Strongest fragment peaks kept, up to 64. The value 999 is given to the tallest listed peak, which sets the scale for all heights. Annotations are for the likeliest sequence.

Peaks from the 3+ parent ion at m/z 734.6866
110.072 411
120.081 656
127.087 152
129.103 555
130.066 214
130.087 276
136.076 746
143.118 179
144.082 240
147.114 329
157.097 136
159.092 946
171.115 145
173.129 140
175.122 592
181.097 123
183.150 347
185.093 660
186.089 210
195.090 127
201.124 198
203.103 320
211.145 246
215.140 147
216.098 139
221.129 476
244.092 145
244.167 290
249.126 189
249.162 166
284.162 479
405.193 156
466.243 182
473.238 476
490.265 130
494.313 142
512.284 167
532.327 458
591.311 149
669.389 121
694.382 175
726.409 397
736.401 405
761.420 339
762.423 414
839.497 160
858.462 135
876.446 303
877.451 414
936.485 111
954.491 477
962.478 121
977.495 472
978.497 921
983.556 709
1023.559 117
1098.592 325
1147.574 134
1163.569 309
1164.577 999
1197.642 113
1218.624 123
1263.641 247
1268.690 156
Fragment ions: Imm-H (110.072) | Imm-F (120.081) | Imm-W (159.092) | y1 (175.122) | b3 (216.098) | y4 (532.327) | y5 (669.389) | y6 (726.409) | y7 (839.497) | y9 (1098.592) | y10 (1197.642) | y11 (1268.690)
Candidates, best first:
- AGSM(ox)DNGDGIAVGW(ox)LGHPIFR | 40%
- anything else | 60%
Measured neutral mass: 2201.038 Da

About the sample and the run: Proteins were proteolysed with trypsin. MS2 fragmentation method: HCD.